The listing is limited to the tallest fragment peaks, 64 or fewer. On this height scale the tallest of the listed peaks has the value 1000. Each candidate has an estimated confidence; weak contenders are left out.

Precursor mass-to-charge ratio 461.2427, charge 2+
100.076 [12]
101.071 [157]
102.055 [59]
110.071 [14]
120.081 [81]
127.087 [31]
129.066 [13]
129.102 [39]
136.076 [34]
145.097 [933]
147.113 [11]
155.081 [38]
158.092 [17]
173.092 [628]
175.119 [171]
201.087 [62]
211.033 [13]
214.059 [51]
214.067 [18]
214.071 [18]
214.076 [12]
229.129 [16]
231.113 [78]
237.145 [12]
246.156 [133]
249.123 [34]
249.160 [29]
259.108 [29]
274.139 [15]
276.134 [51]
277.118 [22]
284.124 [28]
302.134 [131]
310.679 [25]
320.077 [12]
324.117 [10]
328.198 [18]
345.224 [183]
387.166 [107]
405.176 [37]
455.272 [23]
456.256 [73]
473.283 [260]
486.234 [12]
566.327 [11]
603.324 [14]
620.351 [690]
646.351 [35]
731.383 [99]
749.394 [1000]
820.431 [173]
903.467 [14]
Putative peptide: TAEFQVAR 0.99
Chemical formula: C40H64N12O13
Precursor mass error: -0.8 ppm
Bonds covered: 7 of 7
Protein match: Phenylalanine--tRNA ligase beta subunit (FARSB, Q9NSD9)
Residues: 444-451
Measured neutral mass: 920.471 Da
What each peak is:
100.076 [12] [?]
101.071 [157] [imm Q]
102.055 [59] [imm E]
110.071 [14] [?]
120.081 [81] [imm F]
127.087 [31] [?]
129.066 [13] [?]
129.102 [39] [?]
136.076 [34] [?]
145.097 [933] [a2+]
147.113 [11] [?]
155.081 [38] [b2-H2O+]
158.092 [17] [y1-NH3+]
173.092 [628] [b2+]
175.119 [171] [y1+]
201.087 [62] [int. AE]
211.033 [13] [?]
214.059 [51] [?]
214.067 [18] [?]
214.071 [18] [?]
214.076 [12] [?]
229.129 [16] [y2-NH3+]
231.113 [78] [?]
237.145 [12] [y4++]
246.156 [133] [y2+]
249.123 [34] [int. EF-CO]
249.160 [29] [?]
259.108 [29] [int. EF-H2O]
274.139 [15] [a3+]
276.134 [51] [int. FQ]
277.118 [22] [int. EF]
284.124 [28] [b3-H2O+]
302.134 [131] [b3+]
310.679 [25] [y5++]
320.077 [12] [?]
324.117 [10] [?]
328.198 [18] [y3-NH3+]
345.224 [183] [y3+]
387.166 [107] [int. EFQ-H2O]
405.176 [37] [int. EFQ]
455.272 [23] [y4-H2O+]
456.256 [73] [y4-NH3+]
473.283 [260] [y4+]
486.234 [12] [?]
566.327 [11] [?]
603.324 [14] [y5-NH3+]
620.351 [690] [y5+]
646.351 [35] [?]
731.383 [99] [y6-H2O+]
749.394 [1000] [y6+]
820.431 [173] [y7+]
903.467 [14] [?]

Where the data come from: The sample was sourced from Homo sapiens. Conditions of this sample: strain: U2OS; material: cell lysate pull-down (bound fraction); extract: nanotrap immunoprecipitation. Protease: trypsin. Mass spectrometer: Q Exactive HF. Charge deconvolution was applied to those fragments whose charge was readable.